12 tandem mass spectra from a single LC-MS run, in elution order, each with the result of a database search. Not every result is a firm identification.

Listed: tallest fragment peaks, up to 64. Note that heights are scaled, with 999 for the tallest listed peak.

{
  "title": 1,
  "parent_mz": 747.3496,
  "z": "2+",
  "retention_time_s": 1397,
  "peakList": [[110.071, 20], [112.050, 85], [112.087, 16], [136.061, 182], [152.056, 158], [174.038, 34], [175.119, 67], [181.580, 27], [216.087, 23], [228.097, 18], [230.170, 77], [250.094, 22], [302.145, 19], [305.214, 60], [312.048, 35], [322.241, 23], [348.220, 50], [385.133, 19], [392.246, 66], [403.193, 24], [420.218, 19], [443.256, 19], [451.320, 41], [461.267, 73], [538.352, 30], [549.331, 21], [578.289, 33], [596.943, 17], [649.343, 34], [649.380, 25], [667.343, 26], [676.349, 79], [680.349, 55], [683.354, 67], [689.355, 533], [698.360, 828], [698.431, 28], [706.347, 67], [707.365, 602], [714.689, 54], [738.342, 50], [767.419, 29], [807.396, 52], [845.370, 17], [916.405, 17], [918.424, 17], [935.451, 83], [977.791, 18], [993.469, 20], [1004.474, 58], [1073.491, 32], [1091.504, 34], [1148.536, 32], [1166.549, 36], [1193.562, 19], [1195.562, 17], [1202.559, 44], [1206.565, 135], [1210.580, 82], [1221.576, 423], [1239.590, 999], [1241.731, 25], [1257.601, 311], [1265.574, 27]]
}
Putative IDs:
- (+304.21)-SS(+79.97)QTGASATSGR - fairly high, 95%
Cleavages seen: 8 of 11; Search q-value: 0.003; From protein: Eukaryotic translation initiation factor 4B (Eif4b, Q8BGD9); Measured neutral mass: 1492.685 Da
Matched peaks:
* 112.09 = imm R-NH3
* 175.12 = y1
* 302.15 = y3-NH3
* 305.21 = tag ion
* 392.25 = b1
* 403.19 = y4-NH3
* 420.22 = y4
* 461.27 = b2-H3PO4
* 578.29 = y6
* 698.36 = p-H3PO4++
* 706.35 = y8
* 738.34 = p-H2O++
* 807.40 = y9
* 845.37 = b5
* 916.41 = b6
* 918.42 = y10-NH3
* 935.45 = y10
* 1004.47 = y11-H3PO4

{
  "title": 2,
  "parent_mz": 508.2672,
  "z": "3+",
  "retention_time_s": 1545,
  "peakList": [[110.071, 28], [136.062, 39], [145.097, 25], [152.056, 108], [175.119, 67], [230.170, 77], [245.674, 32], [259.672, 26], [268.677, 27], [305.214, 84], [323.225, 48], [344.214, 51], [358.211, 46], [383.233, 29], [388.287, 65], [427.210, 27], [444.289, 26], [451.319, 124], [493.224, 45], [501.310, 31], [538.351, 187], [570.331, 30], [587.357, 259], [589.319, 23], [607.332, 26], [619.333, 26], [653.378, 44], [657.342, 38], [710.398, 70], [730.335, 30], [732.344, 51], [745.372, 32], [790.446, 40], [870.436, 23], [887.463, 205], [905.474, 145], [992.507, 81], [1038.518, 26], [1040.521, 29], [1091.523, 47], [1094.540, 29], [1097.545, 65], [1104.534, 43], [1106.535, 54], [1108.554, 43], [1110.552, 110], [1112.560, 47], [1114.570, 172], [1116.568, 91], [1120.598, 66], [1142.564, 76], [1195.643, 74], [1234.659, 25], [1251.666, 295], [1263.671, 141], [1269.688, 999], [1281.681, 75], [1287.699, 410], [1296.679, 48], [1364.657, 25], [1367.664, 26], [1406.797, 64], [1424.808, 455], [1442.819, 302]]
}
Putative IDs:
- (+304.21)-RNT(+79.97)GGDSK(+304.21) - medium, 80%
Measured neutral mass: 1521.780 Da
Matched peaks:
* 305.21 = tag ion
* 358.21 = b4-H3PO4++
* 451.32 = y1
* 493.22 = b6++
* 538.35 = y2
* 653.38 = y3
* 710.40 = y4
* 887.46 = b6-H3PO4

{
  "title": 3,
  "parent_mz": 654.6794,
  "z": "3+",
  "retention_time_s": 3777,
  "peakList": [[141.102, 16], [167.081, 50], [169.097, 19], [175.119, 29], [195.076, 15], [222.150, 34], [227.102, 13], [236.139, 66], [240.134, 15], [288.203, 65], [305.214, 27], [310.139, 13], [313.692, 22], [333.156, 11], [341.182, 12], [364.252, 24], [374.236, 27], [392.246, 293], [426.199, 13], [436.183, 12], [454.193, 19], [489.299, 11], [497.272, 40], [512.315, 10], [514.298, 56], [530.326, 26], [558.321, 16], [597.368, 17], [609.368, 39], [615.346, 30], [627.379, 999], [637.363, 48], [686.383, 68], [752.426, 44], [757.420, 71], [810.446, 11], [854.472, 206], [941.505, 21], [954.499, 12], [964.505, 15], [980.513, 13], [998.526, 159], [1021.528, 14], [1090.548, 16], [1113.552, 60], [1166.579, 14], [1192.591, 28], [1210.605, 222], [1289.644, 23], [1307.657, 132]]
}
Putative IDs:
- (+304.21)-SPS(-18.01)PPPDGSPAATPEIR - fairly high, 90%
Cleavages seen: 15 of 16; From protein: Myc box-dependent-interacting protein 1 (Bin1, O08539); Measured neutral mass: 1961.016 Da
Matched peaks:
* 141.10 = internal PA-CO
* 167.08 = internal PS(-18.01)
* 169.10 = internal PA
* 175.12 = y1
* 227.10 = internal PE
* 240.13 = internal PAA
* 288.20 = y2
* 305.21 = tag ion
* 310.14 = internal PPD
* 341.18 = internal PAAT
* 364.25 = a1
* 392.25 = b1
* 454.19 = internal PPDGS
* 489.30 = b2
* 497.27 = y4-NH3
* 514.30 = y4
* 530.33 = a3
* 558.32 = b3
* 615.35 = y5
* 637.36 = b4-H2O
* 686.38 = y6
* 752.43 = b5
* 757.42 = y7
* 854.47 = y8
* 941.51 = y9
* 964.51 = b7
* 980.51 = y10-H2O
* 998.53 = y10
* 1021.53 = b8
* 1090.55 = b9-H2O
* 1113.55 = y11
* 1192.59 = y12-H2O
* 1210.61 = y12
* 1289.64 = y13-H2O
* 1307.66 = y13

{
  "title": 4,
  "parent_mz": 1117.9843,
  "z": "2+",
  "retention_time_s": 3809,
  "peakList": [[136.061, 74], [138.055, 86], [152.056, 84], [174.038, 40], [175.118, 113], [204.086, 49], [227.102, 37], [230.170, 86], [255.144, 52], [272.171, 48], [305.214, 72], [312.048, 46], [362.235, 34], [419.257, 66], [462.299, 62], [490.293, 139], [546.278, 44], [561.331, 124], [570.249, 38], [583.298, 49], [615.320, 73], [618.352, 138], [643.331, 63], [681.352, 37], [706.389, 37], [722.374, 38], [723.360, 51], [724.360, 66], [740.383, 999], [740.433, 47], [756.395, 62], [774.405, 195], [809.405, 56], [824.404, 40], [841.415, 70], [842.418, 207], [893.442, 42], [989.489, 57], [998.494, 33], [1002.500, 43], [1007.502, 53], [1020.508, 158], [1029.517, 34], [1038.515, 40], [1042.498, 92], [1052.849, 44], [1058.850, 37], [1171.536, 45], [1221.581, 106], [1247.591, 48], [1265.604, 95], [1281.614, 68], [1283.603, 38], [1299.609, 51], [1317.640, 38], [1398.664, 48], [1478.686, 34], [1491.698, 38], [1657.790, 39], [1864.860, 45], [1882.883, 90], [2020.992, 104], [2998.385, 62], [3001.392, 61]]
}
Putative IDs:
- (+304.21)-GGAAGSS(+79.97)PEQTS(+79.97)PPGGAWR picked at isotope +1 - medium, 65%
- (+304.21)-GGAAGS(+79.97)SPEQTS(+79.97)PPGGAWR picked at isotope +1 - very low, 30%
Same sequence; the site is what is uncertain.
From protein: non-specific serine/threonine protein kinase (Mapkapk2, A0A4P3APB9); Measured neutral mass: 2233.954 Da (M+1 peak)
Matched peaks, assuming the first:
* 175.12 = y1
* 227.10 = internal PE
* 305.21 = tag ion
* 362.24 = b1
* 419.26 = b2
* 462.30 = a3
* 490.29 = b3
* 546.28 = y5
* 561.33 = b4
* 618.35 = b5
* 643.33 = y6
* 723.36 = y7-NH3
* 724.36 = y7-NH3 M+1
* 740.38 = y7
* 774.41 = b7-H3PO4
* 809.41 = y8-H3PO4
* 1038.52 = y10-H3PO4

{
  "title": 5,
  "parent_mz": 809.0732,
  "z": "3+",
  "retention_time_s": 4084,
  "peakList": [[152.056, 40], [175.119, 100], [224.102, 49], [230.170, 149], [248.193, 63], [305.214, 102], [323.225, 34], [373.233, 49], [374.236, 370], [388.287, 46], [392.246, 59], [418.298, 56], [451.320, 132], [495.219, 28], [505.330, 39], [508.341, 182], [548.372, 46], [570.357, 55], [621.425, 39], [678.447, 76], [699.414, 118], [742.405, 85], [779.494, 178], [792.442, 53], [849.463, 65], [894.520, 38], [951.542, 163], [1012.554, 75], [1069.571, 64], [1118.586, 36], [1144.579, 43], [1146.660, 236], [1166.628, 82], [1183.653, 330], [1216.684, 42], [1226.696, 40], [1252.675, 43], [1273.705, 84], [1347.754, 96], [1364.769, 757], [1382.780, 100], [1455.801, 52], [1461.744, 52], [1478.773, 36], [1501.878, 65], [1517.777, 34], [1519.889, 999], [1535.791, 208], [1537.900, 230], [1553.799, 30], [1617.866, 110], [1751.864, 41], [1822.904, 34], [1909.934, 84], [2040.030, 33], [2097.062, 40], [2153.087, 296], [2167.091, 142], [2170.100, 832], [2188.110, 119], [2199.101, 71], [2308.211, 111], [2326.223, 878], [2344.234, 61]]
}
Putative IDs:
- (+304.21)-LSASEGPES(+79.97)PGSSRPSVAGLR - high, 99%
Cleavages seen: 7 of 20; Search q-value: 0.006; From protein: PDZ and LIM domain protein 5 (Pdlim5, Q8CI51); Measured neutral mass: 2424.198 Da
Matched peaks:
* 175.12 = y1
* 305.21 = tag ion
* 418.30 = b1
* 505.33 = b2
* 548.37 = a3
* 699.41 = y7
* 792.44 = b5
* 849.46 = b6
* 1012.55 = y10-NH3
* 1069.57 = y11-NH3
* 1144.58 = b9-H3PO4
* 1166.63 = y12-NH3
* 1183.65 = y12
* 1252.68 = y13-H3PO4
* 1478.77 = y15-H3PO4
* 1535.79 = y16-H3PO4
* 1751.86 = y18-H3PO4
* 1822.90 = y19-H3PO4
* 1909.93 = y20-H3PO4
* 2040.03 = b19-H3PO4

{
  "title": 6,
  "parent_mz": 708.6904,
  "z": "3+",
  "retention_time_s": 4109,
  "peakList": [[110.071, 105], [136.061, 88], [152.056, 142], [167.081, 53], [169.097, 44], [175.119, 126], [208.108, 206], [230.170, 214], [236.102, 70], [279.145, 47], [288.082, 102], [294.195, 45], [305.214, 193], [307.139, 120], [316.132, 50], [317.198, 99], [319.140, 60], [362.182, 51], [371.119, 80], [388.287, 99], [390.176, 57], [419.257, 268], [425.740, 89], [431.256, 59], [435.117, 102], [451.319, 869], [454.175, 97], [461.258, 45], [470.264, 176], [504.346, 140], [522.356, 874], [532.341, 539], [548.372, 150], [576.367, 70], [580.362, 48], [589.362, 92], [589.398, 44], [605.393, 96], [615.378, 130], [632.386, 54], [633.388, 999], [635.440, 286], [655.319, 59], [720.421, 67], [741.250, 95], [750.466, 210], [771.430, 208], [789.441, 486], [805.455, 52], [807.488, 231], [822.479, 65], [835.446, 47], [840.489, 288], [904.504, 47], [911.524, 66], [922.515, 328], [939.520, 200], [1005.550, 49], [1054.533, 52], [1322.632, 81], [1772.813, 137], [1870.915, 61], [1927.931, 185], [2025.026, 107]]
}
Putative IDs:
- (+304.21)-NLTSS(+79.97)PAM(+15.99)N(+0.98)GDLAK(+304.21) - fairly high, 90%
Cleavages seen: 10 of 13; From protein: 182 kDa tankyrase-1-binding protein (Tnks1bp1, P58871); Measured neutral mass: 2123.049 Da
Matched peaks:
* 169.10 = internal PA
* 288.08 = internal N(+0.98)GD
* 305.21 = tag ion
* 316.13 = internal PAM(+15.99)
* 419.26 = b1
* 435.12 = internal M(+15.99)N(+0.98)GD
* 451.32 = y1
* 504.35 = a2
* 522.36 = y2
* 532.34 = b2
* 605.39 = a3
* 615.38 = b3-H2O
* 633.39 = b3
* 635.44 = y3
* 720.42 = b4
* 750.47 = y4
* 789.44 = b5-H3PO4
* 807.49 = y5
* 904.50 = y6-H2O
* 922.52 = y6
* 1005.55 = y7-CH4SO

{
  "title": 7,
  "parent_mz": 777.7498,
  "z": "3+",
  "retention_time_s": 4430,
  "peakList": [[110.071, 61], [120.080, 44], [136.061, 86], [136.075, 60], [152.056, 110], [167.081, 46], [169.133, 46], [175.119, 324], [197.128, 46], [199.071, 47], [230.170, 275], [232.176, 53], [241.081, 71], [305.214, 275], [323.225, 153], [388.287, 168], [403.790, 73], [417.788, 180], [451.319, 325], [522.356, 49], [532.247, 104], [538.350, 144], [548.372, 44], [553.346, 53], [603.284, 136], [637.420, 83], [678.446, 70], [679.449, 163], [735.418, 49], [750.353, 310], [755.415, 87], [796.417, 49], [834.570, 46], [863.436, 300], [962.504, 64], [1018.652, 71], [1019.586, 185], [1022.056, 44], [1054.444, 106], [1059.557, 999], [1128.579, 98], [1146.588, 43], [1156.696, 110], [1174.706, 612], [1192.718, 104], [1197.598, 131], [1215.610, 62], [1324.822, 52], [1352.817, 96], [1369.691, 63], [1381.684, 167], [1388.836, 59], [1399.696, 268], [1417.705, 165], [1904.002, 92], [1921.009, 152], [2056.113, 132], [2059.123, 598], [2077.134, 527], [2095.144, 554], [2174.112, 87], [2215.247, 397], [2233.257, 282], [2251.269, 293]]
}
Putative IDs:
- (+304.21)-PK(+304.21)PSSS(+79.97)PVIFAGGQDR - fairly high, 90%
- (+304.21)-PK(+304.21)PSS(+79.97)SPVIFAGGQDR - very low, 10%
Same sequence; the site is what is uncertain.
Cleavages seen: 10 of 15; From protein: Poly(rC)-binding protein 2 (Pcbp2, Q61990); Measured neutral mass: 2330.228 Da
Matched peaks, assuming the first:
* 120.08 = imm F
* 175.12 = y1
* 305.21 = tag ion
* 417.79 = b2++
* 532.25 = y5
* 553.35 = b5++
* 603.28 = y6
* 750.35 = y7
* 834.57 = b2
* 863.44 = y8
* 962.50 = y9
* 1018.65 = b4
* 1059.56 = y10
* 1128.58 = y11-H3PO4
* 1174.71 = b6-H3PO4
* 1215.61 = y12-H3PO4
* 1399.70 = y14-H3PO4

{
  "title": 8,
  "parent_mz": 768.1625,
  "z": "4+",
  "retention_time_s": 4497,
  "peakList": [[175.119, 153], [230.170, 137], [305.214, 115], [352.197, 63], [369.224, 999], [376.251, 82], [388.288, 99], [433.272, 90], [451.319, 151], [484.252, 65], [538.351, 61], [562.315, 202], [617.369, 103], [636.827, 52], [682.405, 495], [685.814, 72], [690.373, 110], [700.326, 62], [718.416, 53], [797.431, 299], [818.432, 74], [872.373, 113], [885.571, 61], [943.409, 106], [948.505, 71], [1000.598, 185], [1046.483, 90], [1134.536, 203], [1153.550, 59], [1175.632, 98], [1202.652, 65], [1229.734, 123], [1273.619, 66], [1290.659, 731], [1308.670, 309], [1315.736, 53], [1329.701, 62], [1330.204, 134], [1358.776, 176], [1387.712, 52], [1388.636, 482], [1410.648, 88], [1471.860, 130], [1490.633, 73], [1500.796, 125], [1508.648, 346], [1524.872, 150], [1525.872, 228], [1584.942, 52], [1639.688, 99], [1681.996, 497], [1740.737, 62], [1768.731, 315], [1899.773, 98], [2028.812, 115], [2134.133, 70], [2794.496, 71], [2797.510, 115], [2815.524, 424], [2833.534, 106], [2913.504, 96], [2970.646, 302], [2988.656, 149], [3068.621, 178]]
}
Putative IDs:
- (+304.21)-SRS(+79.97)TTELNDPLIEK(+304.21)N(+0.98)GSSK(+304.21) - fairly high, 90%
Cleavages seen: 11 of 18; From protein: LIM domain only 7 (Lmo7, A0AAQ4VMW3); Measured neutral mass: 3068.621 Da
Matched peaks:
* 305.21 = tag ion
* 451.32 = y1
* 538.35 = y2
* 617.37 = b3-H3PO4
* 682.41 = y4
* 685.81 = b9-H2O++
* 797.43 = y5
* 885.57 = internal PLIEK(+304.21)
* 948.51 = b6-H3PO4
* 1000.60 = internal PLIEK(+304.21)N(+0.98)
* 1046.48 = b6
* 1175.63 = b8-H3PO4
* 1229.73 = y6
* 1273.62 = b8
* 1290.66 = b9-H3PO4
* 1358.78 = y7
* 1387.71 = b10-H3PO4
* 1388.64 = b9
* 1471.86 = y8
* 1500.80 = b11-H3PO4
* 1584.94 = y9
* 1682.00 = y10

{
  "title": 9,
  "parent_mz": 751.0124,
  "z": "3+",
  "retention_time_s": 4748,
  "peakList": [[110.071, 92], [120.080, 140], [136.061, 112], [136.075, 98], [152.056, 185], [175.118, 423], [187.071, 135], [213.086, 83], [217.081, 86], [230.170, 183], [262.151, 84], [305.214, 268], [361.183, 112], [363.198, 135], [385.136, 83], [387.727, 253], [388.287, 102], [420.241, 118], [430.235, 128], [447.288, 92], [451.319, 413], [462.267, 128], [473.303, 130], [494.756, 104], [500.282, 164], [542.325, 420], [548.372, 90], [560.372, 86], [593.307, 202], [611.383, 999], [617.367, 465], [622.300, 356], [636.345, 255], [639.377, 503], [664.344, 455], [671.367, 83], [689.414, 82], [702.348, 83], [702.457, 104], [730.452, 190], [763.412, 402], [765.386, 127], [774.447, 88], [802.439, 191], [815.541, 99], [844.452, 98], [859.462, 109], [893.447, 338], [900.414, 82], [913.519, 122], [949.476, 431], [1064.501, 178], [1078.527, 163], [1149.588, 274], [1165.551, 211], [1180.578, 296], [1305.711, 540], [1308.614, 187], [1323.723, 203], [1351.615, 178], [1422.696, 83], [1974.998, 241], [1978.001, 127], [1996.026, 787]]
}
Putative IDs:
- (+304.21)-PAS(+79.97)PYGETDGEVAMVTSR - high, 99%
Cleavages seen: 12 of 17; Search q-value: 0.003; From protein: Transcription factor SOX-5 (Sox5, P35710); Measured neutral mass: 2250.015 Da
Matched peaks:
* 136.08 = imm Y
* 175.12 = y1
* 262.15 = y2
* 305.21 = tag ion
* 363.20 = y3
* 462.27 = y4
* 473.30 = b2
* 542.33 = b3-H3PO4
* 593.31 = y5
* 639.38 = b4-H3PO4
* 664.34 = y6
* 763.41 = y7
* 802.44 = b5-H3PO4
* 859.46 = b6-H3PO4
* 900.41 = b5
* 949.48 = y9
* 1064.50 = y10
* 1165.55 = y11
* 1351.62 = y13

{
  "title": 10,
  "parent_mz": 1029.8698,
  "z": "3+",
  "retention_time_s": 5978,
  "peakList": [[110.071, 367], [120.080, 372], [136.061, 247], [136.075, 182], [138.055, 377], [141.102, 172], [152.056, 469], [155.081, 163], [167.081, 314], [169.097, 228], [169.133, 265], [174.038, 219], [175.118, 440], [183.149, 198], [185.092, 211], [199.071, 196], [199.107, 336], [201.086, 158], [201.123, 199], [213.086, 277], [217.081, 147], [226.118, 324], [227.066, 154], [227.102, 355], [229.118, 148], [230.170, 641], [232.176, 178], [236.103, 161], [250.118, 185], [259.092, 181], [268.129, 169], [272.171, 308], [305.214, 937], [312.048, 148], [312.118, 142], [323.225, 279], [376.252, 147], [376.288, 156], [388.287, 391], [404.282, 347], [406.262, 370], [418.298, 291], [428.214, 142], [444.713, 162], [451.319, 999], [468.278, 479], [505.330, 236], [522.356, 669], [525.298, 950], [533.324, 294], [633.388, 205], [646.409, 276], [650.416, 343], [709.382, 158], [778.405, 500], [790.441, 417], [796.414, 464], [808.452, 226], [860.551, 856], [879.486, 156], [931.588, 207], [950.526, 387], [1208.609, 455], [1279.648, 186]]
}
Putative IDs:
- (+304.21)-TVSFS(+79.97)AAEEAPVPEPSTAAPLQAK(+304.21) picked at isotope +1 - low, 60%
- (+304.21)-TVS(+79.97)FSAAEEAPVPEPSTAAPLQAK(+304.21) picked at isotope +1 - very low, 30%
Same sequence; the site is what is uncertain.
Measured neutral mass: 3086.588 Da (M+1 peak)
Matched peaks, assuming the first:
* 120.08 = imm F
* 305.21 = tag ion
* 406.26 = b1
* 428.21 = internal PSTAA
* 451.32 = y1
* 505.33 = b2
* 522.36 = y2
* 633.39 = y3-NH3
* 650.42 = y3
* 808.45 = b5-H3PO4
* 860.55 = y5
* 879.49 = b6-H3PO4
* 931.59 = y6
* 950.53 = b7-H3PO4
* 1208.61 = b9-H3PO4
* 1279.65 = b10-H3PO4

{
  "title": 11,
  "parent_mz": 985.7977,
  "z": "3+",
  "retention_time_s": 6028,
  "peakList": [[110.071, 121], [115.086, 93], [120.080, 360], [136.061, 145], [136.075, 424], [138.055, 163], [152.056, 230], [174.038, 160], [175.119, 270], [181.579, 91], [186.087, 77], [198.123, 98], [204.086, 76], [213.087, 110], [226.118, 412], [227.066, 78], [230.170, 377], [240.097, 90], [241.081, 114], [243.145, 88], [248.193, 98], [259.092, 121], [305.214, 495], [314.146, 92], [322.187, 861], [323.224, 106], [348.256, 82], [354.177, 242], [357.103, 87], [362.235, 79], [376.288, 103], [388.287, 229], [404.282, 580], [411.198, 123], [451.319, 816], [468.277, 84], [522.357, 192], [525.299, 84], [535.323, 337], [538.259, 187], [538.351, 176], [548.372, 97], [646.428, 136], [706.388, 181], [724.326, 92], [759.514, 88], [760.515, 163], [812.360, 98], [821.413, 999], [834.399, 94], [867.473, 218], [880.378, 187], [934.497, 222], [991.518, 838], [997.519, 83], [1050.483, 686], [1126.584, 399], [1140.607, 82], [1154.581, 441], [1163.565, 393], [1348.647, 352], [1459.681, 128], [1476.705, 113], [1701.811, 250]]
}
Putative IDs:
- (+304.21)-VMGNDLGYPQQGQLGLS(+79.97)SGETDFR picked at isotope +2 - low, 50%
- (+304.21)-VMGNDLGYPQQGQLGLSS(+79.97)GETDFR picked at isotope +2 - low, 45%
Same sequence; the site is what is uncertain.
From protein: Glucocorticoid receptor (Nr3c1, P06537); Measured neutral mass: 2954.371 Da (M+2 peak)
Matched peaks, assuming the first:
* 120.08 = imm F
* 136.08 = imm Y
* 175.12 = y1
* 186.09 = internal QG
* 198.12 = internal PQ-CO
* 226.12 = internal PQ
* 305.21 = tag ion
* 314.15 = internal QQG
* 322.19 = y2
* 354.18 = internal PQQ
* 376.29 = a1
* 404.28 = b1
* 411.20 = internal PQQG
* 535.32 = b2
* 538.26 = y4
* 706.39 = b4
* 724.33 = y6
* 821.41 = b5
* 880.38 = y8-H3PO4
* 934.50 = b6
* 991.52 = b7
* 1050.48 = y10-H3PO4
* 1126.58 = a8
* 1154.58 = b8
* 1163.57 = y11-H3PO4
* 1348.65 = y13-H3PO4
* 1476.71 = y14-H3PO4
* 1701.81 = y16-H3PO4

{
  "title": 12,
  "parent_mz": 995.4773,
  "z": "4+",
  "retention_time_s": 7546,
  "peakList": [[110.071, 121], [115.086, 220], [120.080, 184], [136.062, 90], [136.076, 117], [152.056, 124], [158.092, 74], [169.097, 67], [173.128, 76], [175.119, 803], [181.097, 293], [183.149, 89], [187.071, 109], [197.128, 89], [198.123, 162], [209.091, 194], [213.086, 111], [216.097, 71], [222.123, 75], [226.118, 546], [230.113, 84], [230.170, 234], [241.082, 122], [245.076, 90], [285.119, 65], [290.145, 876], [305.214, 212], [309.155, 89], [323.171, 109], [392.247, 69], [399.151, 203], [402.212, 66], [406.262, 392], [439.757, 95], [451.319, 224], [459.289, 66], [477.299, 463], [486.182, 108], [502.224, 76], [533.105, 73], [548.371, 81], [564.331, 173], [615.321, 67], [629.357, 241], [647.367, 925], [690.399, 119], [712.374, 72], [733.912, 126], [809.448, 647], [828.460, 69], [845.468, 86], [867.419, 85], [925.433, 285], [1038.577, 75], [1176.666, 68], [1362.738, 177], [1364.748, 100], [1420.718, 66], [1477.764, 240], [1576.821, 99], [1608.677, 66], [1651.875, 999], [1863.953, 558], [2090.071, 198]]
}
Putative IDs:
- (+304.21)-TAST(+79.97)PTPPQTGGSLEPQPNGES(+79.97)PQVAVIIRPDDR picked at isotope +2 - very low, 35%
- (+304.21)-TAST(+79.97)PT(+79.97)PPQTGGSLEPQPNGESPQVAVIIRPDDR picked at isotope +2 - very low, 20%
- (+304.21)-TAST(+79.97)PTPPQTGGS(+79.97)LEPQPNGESPQVAVIIRPDDR picked at isotope +2 - very low, 15%
- (+304.21)-TAST(+79.97)PTPPQT(+79.97)GGSLEPQPNGESPQVAVIIRPDDR picked at isotope +2 - very low, 10%
Same sequence; the site is what is uncertain.
From protein: Eukaryotic translation initiation factor 4 gamma 1 (Eif4g1, Q6NZJ6); Measured neutral mass: 3977.880 Da (M+2 peak)
Matched peaks, assuming the first:
* 158.09 = y1-NH3
* 175.12 = y1
* 216.10 = internal TGG
* 290.15 = y2
* 305.21 = tag ion
* 323.17 = internal PPQ
* 406.26 = b1
* 459.29 = b2-H2O
* 477.30 = b2
* 502.22 = y4
* 564.33 = b3
* 647.37 = b4-H3PO4
* 845.47 = b6-H3PO4
* 925.43 = b6-H2O

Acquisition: Sample from Mus musculus. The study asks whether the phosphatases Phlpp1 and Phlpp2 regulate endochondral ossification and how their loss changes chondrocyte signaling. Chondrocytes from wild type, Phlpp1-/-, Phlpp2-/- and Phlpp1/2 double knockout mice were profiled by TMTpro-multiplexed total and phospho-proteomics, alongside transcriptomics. The proteins underwent trypsin digestion. Instrument | Orbitrap Fusion Lumos.